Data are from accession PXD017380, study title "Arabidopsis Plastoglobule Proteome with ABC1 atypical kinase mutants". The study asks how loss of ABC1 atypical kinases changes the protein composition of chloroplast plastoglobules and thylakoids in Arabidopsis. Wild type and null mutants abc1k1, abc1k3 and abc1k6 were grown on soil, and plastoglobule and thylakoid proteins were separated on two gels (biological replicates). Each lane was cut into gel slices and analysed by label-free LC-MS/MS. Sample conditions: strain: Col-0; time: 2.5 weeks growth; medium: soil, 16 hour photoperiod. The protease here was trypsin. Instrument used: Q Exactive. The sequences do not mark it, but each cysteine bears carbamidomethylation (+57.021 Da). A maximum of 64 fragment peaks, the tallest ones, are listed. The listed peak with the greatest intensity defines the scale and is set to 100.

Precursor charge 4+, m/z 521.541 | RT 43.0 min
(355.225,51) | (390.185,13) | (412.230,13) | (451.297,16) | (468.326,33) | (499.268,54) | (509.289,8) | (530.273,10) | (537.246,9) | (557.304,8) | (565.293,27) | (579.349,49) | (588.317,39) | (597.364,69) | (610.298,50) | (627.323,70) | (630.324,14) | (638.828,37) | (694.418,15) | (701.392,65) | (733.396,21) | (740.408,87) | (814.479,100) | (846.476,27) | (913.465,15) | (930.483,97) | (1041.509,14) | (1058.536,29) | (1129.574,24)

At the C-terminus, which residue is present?
Lysine (K).

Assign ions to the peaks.
412.230: y4; 499.268: y5 +S; 627.323: y6 +Q; 740.408: y7 +I; 930.483: y8 +W[+3.9949]; 1058.536: y9 +Q; 1129.574: y10 +A; 565.293: y10(2+); 638.828: y11(2+) +F; 468.326: b4; 597.364: b5 +E; 694.418: b6 +P; 610.298: y6-17; 913.465: y8-17; 1041.509: y9-17; 630.324: y11-17(2+); 451.297: b4-17; 579.349: b5-18; 537.246: FAQW[+3.9949] internal

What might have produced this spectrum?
{"QILIEPIFAQW[+3.9949]IQSAHGK": "fairly high, 90%"}

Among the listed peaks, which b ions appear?
b4, b5 and b6.

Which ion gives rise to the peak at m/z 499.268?
That peak, m/z 499.268, is y5: the last 5 residues (SAHGK), charge 1+.

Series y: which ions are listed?
y4, y5, y6, y7, y8, y9, y10 and y11.

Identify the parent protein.
Photosystem I P700 chlorophyll a apoprotein A2 (psaB, P56767), residues 452 to 469; number of other genes with the same peptide: 2.